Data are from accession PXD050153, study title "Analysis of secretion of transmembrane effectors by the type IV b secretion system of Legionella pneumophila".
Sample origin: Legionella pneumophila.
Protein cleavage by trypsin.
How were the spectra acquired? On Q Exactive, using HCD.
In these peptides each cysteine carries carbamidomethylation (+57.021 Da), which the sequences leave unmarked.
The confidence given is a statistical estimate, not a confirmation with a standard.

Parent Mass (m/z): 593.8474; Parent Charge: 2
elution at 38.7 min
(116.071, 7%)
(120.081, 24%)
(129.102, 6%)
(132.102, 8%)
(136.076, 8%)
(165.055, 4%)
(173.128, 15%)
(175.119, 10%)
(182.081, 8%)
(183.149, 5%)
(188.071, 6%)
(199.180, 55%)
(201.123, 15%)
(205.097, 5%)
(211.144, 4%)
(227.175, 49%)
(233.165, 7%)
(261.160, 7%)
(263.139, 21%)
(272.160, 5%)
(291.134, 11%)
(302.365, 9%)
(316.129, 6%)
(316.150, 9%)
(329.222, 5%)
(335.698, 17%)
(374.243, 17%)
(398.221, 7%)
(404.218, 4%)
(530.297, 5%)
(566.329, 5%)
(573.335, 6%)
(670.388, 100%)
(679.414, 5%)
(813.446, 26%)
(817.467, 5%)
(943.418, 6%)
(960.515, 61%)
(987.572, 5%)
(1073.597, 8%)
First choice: ILFE(+14.02)PGEVIR [90%]
Modified residues: methylation on E4
Chemical formula: C56H91N13O15
Monoisotopic mass: 1185.6758 Da
Matched intensity: 73%
Bonds covered: 6 of 9
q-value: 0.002
Source protein: Transcription termination/antitermination protein NusG (nusG, A0A2S6F5I9)
Identified fragments: F immonium at 120.081 | y1 at 175.119 | a2 at 199.180 | b2 at 227.175 | internal LF-CO at 233.165 | internal LF at 261.160 | internal FE(+14.02)-CO at 263.139 | internal FE(+14.02) at 291.134 | y6^2 at 335.698 | b3 at 374.243 | y7-H2O^2 at 398.221 | internal LFE(+14.02) at 404.218 | y5 at 573.335 | y6 at 670.388 | y7 at 813.446 | y8 at 960.515 | y9 at 1073.597